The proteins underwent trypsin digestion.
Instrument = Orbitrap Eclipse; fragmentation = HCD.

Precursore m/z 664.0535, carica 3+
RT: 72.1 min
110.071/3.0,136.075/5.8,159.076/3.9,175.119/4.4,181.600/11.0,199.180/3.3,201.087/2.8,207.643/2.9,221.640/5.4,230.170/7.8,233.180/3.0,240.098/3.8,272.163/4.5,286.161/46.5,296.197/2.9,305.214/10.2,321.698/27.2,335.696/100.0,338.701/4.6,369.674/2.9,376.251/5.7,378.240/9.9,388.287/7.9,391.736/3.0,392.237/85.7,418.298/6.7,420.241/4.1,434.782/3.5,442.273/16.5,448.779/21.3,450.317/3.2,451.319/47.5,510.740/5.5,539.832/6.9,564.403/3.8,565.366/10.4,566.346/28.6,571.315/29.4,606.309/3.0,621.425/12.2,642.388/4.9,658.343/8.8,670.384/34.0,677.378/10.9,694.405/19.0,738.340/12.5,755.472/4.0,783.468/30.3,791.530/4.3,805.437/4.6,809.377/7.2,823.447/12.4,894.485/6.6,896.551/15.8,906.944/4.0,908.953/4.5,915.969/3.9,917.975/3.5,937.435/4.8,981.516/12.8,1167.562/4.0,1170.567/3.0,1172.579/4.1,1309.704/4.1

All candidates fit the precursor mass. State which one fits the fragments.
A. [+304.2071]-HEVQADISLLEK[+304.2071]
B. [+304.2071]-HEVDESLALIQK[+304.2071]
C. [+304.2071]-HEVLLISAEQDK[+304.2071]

Pick C, [+304.2071]-HEVLLISAEQDK[+304.2071].

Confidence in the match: 99%
Peak annotations:
110.071 H immonium
159.076 int SA
201.087 int AE
221.640 b_1++
286.161 b_2++
305.214 cleaved tag
335.696 b_3++
338.701 y_3-H2O++
392.237 b_4++
442.273 b_1
448.779 b_5++
451.319 y_1
539.832 b_7-H2O++
566.346 y_2
571.315 b_2
642.388 a_3
670.384 b_3
677.378 y_3-NH3
694.405 y_3
755.472 a_4
783.468 b_4
805.437 y_4-H2O
823.447 y_4
894.485 y_5
896.551 b_5
981.516 y_6
Likely co-fragmented peptide: [+304.2071]-ASC[+57.0215]DAQTYGIGLK[+304.2071] (3+), giving y_2 564.403, y_3 621.425, b_4 738.340, y_5 791.530, b_5 809.377, b_6 937.435